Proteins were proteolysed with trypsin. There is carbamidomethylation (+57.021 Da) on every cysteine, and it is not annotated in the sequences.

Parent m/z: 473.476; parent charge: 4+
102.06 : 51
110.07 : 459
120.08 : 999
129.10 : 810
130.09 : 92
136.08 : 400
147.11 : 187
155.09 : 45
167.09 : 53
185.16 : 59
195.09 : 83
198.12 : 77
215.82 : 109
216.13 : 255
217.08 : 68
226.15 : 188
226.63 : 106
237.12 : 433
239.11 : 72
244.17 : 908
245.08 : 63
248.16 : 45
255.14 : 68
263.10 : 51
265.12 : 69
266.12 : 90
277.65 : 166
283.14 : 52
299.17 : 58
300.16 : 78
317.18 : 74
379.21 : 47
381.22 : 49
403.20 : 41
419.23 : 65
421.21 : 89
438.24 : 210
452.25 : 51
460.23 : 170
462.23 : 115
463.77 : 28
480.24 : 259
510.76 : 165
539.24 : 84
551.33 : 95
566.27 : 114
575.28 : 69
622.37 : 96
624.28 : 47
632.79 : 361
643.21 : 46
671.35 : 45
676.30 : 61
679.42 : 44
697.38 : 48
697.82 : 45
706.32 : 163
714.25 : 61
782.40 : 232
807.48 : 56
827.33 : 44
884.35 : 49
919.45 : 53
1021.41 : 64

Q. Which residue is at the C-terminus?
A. Lysine (K)

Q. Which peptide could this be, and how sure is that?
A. SKTYFDETHCAIGHPK (99%)

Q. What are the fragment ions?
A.
Imm-F: 120.08
y2: 244.17
y1-H2O: 129.10
Imm-H: 110.07
int. TY-CO: 237.12
Imm-Y: 136.08
y11++: 632.79
b4: 480.24
b2: 216.13
y7: 782.40
y4: 438.24
y2-H2O: 226.15
y1: 147.11
y8++: 460.23
y9++: 510.76
y12++: 706.32
b4-H2O: 462.23
y10-H2O++: 566.27
y6: 622.37
y5: 551.33
y1-NH3: 130.09
int. GH: 195.09
b2-H2O: 198.12
b3: 317.18
int. TH: 239.11
int. TY: 265.12
y10++: 575.28
int. DE-CO: 217.08
int. DE: 245.08
b3-H2O: 299.17
int. GH-CO: 167.09
y8: 919.45
Imm-E: 102.06
int. FD: 263.10
a4: 452.25
y3: 381.22
int. AIGH: 379.21